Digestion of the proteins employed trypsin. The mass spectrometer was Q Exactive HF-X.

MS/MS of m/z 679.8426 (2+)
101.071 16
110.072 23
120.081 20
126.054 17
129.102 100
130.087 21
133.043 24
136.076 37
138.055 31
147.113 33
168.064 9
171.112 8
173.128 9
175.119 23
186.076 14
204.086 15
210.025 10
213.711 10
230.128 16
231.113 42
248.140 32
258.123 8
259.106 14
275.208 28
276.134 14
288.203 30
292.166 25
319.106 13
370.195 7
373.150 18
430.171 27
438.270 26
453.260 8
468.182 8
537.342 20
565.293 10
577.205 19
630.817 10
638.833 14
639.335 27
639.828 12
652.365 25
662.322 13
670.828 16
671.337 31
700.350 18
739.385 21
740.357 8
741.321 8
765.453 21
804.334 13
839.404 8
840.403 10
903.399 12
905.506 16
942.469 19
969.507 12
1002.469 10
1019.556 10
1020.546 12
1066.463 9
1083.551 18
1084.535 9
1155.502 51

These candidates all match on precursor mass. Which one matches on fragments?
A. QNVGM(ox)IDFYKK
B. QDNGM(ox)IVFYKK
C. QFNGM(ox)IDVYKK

Option C.

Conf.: confident
Fragment matches:
m/z 101.071: a1
m/z 120.081: imm F
m/z 129.102: y1-H2O
m/z 130.087: y1-NH3
m/z 136.076: imm Y
m/z 147.113: y1
m/z 248.140: a2
m/z 258.123: b2-H2O
m/z 259.106: b2-NH3
m/z 275.208: y2
m/z 276.134: b2
m/z 292.166: int YK
m/z 319.106: int NGM(ox)
m/z 373.150: b3-NH3
m/z 430.171: b4-NH3
m/z 438.270: y3
m/z 537.342: y4
m/z 577.205: b5-NH3
m/z 652.365: y5
m/z 765.453: y6
m/z 804.334: b7-H2O
m/z 903.399: b8-H2O
m/z 905.506: y8-CH4SO
m/z 969.507: y8
m/z 1019.556: y9-CH4SO
m/z 1066.463: b9-H2O
m/z 1083.551: y9